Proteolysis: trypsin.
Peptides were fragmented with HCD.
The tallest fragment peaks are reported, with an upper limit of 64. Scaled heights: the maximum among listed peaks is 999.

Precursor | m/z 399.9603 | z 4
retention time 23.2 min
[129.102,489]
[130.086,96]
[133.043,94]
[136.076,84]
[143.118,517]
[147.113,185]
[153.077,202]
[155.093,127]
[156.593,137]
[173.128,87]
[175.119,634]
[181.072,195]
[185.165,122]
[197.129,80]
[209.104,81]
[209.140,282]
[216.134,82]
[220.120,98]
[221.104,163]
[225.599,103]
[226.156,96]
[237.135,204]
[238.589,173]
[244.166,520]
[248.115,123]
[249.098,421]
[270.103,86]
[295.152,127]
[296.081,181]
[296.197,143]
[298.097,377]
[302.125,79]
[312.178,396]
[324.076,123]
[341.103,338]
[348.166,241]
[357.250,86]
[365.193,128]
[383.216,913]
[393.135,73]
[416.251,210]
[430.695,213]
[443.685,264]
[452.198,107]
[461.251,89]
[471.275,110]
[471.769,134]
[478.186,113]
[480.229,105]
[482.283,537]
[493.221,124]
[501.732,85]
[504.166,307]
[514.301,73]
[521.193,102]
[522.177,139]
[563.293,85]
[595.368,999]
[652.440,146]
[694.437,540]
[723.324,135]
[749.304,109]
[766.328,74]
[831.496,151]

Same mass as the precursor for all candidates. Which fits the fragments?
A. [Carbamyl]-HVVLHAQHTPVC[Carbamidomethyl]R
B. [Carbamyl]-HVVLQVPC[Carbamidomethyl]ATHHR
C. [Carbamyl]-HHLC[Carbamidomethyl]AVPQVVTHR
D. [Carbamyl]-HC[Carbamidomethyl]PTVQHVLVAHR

D, that is, [Carbamyl]-HC[Carbamidomethyl]PTVQHVLVAHR. Matched b and y ions per candidate: 2 for A, 4 for B, 4 for C and 15 for D.

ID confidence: near certain
Annotated peaks: 595.368 y5 | 383.216 y3 | 175.119 y1 | 694.437 y6 | 482.283 y4 | 312.178 y2 | 341.103 b2 | 209.140 HV-CO internal | 443.685 b7-NH3++ | 416.251 y7++ | 237.135 HV internal | 153.077 a1 | 181.072 b1 | 831.496 y7 | 156.593 y2++ | 471.769 y8-NH3++ | 365.193 VQH internal | 295.152 y2-NH3 | 493.221 b8-NH3++ | 749.304 b6-NH3 | 452.198 b7++ | 521.193 b4-H2O | 133.043 immonium C(cam) | 270.103 b4++ | 563.293 PTVQH internal | 501.732 b8++ | 209.104 AH internal | 766.328 b6